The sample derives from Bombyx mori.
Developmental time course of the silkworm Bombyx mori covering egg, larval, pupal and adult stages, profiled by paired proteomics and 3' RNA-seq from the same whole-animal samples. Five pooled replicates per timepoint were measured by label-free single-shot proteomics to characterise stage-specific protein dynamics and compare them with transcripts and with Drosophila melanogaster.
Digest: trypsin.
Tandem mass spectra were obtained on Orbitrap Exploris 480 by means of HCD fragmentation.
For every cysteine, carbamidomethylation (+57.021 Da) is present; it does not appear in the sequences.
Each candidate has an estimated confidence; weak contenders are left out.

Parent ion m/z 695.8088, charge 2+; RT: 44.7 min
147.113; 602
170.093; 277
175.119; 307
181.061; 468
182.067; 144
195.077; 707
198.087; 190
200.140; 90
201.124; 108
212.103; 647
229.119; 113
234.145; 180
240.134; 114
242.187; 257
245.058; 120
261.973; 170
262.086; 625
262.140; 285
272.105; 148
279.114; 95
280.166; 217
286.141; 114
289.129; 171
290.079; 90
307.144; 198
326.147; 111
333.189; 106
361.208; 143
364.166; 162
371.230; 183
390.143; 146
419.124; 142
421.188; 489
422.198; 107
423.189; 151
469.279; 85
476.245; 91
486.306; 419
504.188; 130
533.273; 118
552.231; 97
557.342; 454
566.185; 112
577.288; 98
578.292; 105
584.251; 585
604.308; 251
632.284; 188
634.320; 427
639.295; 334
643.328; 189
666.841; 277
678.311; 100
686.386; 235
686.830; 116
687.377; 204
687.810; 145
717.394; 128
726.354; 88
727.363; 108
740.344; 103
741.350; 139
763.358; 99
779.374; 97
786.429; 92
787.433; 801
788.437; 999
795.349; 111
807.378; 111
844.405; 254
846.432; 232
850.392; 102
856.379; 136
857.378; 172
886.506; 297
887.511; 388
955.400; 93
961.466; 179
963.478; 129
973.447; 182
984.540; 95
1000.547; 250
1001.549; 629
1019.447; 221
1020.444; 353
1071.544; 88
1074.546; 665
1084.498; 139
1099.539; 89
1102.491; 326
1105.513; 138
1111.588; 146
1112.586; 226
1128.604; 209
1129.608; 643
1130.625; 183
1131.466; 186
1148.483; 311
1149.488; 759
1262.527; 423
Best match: KCEEFIYGGCK (99%)
Mods: only the fixed ones | Formula: C60H91N15O19S2 | Monoisotopic mass: 1389.6057 Da | Matched intensity: 15% | Bond coverage: 9 of 10 | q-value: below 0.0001 | Measured neutral mass: 1389.603 Da
Marked peaks: 147.113 = y1 | 307.144 = y2 | 364.166 = y3 | 421.188 = y4 | 584.251 = y5 | 844.405 = y7 | 973.447 = y8 | 1102.491 = y9 | 1262.527 = y10 | 807.378 = b6 | 272.105 = b2-NH3 | 779.374 = a6